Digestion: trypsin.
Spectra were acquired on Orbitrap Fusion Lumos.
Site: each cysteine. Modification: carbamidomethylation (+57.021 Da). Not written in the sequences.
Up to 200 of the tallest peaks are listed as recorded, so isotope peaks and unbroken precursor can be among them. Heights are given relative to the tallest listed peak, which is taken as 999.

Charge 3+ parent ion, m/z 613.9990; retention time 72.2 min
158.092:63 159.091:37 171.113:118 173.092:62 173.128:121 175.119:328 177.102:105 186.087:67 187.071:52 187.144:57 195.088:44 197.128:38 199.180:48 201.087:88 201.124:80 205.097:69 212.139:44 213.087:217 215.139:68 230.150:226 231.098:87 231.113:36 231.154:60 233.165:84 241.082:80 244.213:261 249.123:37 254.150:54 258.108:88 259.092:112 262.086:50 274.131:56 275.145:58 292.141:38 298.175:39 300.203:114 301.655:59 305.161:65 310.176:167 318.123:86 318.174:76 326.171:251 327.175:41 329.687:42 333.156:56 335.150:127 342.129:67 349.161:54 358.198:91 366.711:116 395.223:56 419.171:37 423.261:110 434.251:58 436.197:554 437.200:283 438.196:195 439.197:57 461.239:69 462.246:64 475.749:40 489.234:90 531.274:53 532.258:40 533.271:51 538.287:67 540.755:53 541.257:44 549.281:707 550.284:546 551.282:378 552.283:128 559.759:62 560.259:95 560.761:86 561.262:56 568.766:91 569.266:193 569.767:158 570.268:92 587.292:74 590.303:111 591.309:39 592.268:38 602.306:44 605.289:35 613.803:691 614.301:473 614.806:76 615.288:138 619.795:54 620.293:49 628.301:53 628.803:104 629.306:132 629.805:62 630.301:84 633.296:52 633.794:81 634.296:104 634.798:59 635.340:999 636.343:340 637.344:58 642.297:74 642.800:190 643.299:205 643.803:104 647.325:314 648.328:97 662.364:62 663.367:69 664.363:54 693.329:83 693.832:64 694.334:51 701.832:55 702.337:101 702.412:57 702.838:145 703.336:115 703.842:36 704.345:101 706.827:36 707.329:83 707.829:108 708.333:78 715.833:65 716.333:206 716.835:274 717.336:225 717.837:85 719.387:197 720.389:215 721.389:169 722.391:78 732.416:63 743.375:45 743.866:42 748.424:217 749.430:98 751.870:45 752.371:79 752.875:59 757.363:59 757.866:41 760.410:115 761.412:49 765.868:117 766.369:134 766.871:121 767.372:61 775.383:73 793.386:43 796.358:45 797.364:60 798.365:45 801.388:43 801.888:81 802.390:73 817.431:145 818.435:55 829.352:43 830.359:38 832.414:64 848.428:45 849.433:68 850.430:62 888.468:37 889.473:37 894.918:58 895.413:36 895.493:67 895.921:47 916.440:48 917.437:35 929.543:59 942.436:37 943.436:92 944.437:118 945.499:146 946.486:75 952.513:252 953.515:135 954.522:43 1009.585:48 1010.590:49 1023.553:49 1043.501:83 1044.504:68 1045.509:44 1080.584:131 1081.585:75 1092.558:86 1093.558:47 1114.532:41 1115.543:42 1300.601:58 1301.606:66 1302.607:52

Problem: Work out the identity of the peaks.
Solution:
186.087  int(GAG)
274.131  b3-H2O
292.141  b3
310.176  y2
318.174  y5 2+
326.171  int(IPD)
327.175  int(IPD) 13C
333.156  int(GAGF)
349.161  b4
423.261  y3
489.234  int(PDIY)
538.287  y4
590.303  b6
591.309  b6 13C
630.301  b7-NH3
635.340  y5
636.343  y5 13C
637.344  y5 13C2
647.325  b7
648.328  b7 13C
732.416  a8
748.424  y6
749.430  y6 13C
760.410  b8
761.412  b8 13C
817.431  b9
818.435  b9 13C
888.468  b10
889.473  b10 13C
895.493  y7
952.513  y8
953.515  y8 13C
954.522  y8 13C2
1023.553  y9
1092.558  b12
1093.558  b12 13C

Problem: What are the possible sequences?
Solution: {"GPHGIQGIGAGFIPDIYK": 0.99}
Likely interfering peptide: EETKPEDIHGFFVAEGILTCR (4+), giving y1 175.119, b2 259.092, y2 335.150, y3 436.197, y4 549.281, y5 662.364, y6 719.387, b7 829.352, y7 848.428, b8 942.436